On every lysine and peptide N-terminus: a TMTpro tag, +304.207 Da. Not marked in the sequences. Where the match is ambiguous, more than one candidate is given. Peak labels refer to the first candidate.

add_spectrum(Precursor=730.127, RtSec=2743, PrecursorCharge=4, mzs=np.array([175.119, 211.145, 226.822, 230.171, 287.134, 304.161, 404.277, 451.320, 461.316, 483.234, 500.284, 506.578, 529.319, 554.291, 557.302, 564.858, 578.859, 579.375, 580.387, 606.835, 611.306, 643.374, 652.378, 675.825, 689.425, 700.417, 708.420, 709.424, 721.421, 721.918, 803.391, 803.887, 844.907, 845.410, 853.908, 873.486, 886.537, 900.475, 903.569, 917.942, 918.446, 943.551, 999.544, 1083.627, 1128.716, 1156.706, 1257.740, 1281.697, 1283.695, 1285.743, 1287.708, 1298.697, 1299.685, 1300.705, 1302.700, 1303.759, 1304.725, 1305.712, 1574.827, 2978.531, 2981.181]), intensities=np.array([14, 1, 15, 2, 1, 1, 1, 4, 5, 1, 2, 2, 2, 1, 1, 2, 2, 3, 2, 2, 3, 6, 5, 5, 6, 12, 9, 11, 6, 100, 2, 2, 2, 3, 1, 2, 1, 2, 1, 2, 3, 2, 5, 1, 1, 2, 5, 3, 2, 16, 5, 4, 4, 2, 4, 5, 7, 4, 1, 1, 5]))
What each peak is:
451.320	y1+
461.316	b1+
483.234	b10+++
579.375	y2+
611.306	b8++
675.825	b9++
803.391	b12++
803.887	b12++ isotope
844.907	b13-H2O++
845.410	b13-NH3++
853.908	b13++
873.486	y4+
917.942	b14++
918.446	b14++ isotope
1083.627	y6+
Candidates:
* RHGHNEADEPSATQPLMYQK - 0.90
Formula: C113[13C]14H199N33[15N]4O39S | Calculated mass: 2916.4798 Da | Bond coverage: 10 of 19 | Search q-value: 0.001 | Residues whose order the peaks leave open: H2-D8, S11-A12, P15-L16, M17-Y18
Likely interfering peptide: RVEITGPVER, 2+, precursor 730.43. Ions: y1+ 175.119, y2+ 304.161, y4+ 500.284, y5+ 557.302, b3+ 689.425, y8+ 900.475, y9+ 999.544, b8+ 1156.706, b9+ 1285.743

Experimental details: Protein cleavage by trypsin. Instrument | Orbitrap Fusion Lumos.